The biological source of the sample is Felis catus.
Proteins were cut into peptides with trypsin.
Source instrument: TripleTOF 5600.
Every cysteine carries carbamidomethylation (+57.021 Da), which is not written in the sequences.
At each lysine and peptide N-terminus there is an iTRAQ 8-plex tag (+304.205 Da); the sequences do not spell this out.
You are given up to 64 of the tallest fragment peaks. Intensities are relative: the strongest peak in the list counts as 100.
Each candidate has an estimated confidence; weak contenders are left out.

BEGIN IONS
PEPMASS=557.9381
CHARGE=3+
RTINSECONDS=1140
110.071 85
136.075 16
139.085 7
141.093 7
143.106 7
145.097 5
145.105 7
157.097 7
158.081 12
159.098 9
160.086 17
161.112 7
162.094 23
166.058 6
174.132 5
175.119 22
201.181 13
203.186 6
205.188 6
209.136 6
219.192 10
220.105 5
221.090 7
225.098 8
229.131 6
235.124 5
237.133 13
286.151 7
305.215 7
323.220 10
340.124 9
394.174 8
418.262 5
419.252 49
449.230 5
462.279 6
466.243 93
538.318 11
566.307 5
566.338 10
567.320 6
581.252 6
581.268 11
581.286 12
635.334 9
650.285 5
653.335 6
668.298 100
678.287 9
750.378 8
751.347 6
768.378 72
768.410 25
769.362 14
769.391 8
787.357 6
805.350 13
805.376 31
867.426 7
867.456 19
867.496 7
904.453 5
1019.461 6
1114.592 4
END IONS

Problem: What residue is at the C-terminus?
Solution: R, that is, arginine.

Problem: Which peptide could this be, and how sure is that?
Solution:
1) NFSDVHSDYGAR (prob. 0.99)

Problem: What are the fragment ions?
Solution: 175.119 [y(1)+] | 466.243 [y(4)+] | 581.268 [y(5)+] | 668.298 [y(6)+] | 805.350 [y(7)+] | 1019.461 [y(9)+] | 419.252 [b(1)+] | 768.378 [b(4)+] | 867.456 [b(5)+] | 229.131 [y(2)-NH3+] | 286.151 [y(3)-NH3+] | 650.285 [y(6)-H2O+] | 787.357 [y(7)-H2O+] | 394.174 [y(7)-H2O++] | 635.334 [b(3)-H2O+] | 750.378 [b(4)-H2O+] | 751.347 [b(4)-NH3+] | 221.090 [internal-YG] | 225.098 [internal-HS] | 237.133 [internal-VH] | 340.124 [internal-HSD] | 110.071 [imm H] | 136.075 [imm Y]